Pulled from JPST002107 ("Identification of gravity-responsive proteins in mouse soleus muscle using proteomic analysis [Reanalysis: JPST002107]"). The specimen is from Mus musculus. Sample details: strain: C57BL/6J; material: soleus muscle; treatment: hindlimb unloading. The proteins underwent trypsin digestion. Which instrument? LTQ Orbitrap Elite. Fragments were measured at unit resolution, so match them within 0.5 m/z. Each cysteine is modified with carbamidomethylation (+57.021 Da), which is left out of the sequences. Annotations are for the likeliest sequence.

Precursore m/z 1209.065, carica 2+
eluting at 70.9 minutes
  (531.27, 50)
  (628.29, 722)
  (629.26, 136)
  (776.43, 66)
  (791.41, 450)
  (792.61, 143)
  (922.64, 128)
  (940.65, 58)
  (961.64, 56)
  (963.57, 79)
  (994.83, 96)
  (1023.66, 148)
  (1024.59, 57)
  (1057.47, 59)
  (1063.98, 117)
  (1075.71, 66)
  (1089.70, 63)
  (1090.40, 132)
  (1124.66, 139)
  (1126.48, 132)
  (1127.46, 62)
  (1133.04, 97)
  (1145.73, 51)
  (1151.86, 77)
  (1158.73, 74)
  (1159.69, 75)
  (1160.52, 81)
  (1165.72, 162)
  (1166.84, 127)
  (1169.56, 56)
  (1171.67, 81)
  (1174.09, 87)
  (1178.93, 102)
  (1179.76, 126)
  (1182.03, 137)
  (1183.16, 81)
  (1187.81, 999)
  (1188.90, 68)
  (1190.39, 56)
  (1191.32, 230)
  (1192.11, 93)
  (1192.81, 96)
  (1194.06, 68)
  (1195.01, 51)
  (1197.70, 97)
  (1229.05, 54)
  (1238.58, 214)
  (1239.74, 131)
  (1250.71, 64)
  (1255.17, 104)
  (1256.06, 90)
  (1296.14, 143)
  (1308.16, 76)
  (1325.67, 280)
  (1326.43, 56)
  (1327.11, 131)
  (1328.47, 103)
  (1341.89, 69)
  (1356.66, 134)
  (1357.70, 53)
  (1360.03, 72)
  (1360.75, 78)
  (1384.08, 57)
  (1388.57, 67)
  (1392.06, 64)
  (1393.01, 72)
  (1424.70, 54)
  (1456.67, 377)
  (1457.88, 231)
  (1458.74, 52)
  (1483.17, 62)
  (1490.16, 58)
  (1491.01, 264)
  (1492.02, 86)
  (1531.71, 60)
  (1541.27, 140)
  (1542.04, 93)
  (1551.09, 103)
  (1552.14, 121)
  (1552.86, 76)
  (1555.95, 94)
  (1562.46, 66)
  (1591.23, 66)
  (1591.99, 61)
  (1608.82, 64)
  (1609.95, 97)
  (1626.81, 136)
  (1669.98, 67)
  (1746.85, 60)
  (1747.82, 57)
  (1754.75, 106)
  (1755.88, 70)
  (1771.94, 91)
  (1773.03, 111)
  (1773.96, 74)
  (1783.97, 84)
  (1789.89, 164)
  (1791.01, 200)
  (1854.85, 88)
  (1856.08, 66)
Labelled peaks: [(531.27, "y5"), (628.29, "y6 +P"), (791.41, "y7 +Y"), (922.64, "y8 +M"), (1023.66, "y9 +T"), (1124.66, "y10 +T"), (1238.58, "y12 +GG"), (1325.67, "y13 +S"), (1456.67, "y14 +M"), (1555.95, "y15 +V"), (1669.98, "y16 +N"), (1783.97, "y17 +N"), (1854.85, "y18 +A"), (961.64, "b8"), (1179.76, "b10 +MS"), (1626.81, "b15"), (1789.89, "b16 +Y"), (1075.71, "b9-NH3"), (1608.82, "b15-H2O"), (1771.94, "b16-H2O"), (629.26, "y6 M+1"), (1024.59, "y9 M+1"), (1239.74, "y12 M+1"), (1791.01, "b16 M+1")]
Ranked matches: {"K[+43.0058]DLYANNVMSGGTTMYPGIADR": "55%", "[+43.0058]-KDLYANNVMSGGTTMYPGIADR": "30%"}
The fragments leave the site open.
Precursor neutral mass: 2416.115 Da